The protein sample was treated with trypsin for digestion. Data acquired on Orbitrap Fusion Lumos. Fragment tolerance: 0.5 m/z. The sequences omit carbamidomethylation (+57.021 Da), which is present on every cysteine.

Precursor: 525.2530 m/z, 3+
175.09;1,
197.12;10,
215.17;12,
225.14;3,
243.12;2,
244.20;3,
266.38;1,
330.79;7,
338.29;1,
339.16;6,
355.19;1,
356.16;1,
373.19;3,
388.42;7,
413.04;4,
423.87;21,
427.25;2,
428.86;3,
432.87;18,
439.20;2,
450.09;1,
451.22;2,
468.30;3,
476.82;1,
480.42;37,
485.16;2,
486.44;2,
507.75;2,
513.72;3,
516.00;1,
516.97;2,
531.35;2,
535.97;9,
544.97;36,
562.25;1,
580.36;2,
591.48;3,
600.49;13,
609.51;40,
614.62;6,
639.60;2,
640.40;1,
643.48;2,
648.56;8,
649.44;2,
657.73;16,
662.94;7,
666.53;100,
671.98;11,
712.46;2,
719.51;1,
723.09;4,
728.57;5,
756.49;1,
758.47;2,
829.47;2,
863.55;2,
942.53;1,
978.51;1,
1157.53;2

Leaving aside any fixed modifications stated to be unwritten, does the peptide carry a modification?
No modifications to list.

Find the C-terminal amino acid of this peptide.
Arginine (R)

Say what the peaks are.
531.35 [y4] | 330.79 [y5++] | 388.42 [y6++] | 423.87 [y7++] | 480.42 [y8++] | 544.97 [y9++] | 609.51 [y10++] | 666.53 [y11++] | 723.09 [y12++] | 243.12 [b2] | 486.44 [b4] | 728.57 [b6] | 829.47 [y7-NH3] | 535.97 [y9-H2O++] | 600.49 [y10-H2O++] | 225.14 [b2-H2O] | 339.16 [b3-H2O] | 468.30 [b4-H2O] | 215.17 [a2] | 657.73 [y11-H2O++ or y11-NH3++]

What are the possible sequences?
EINEELADEARER, 0.99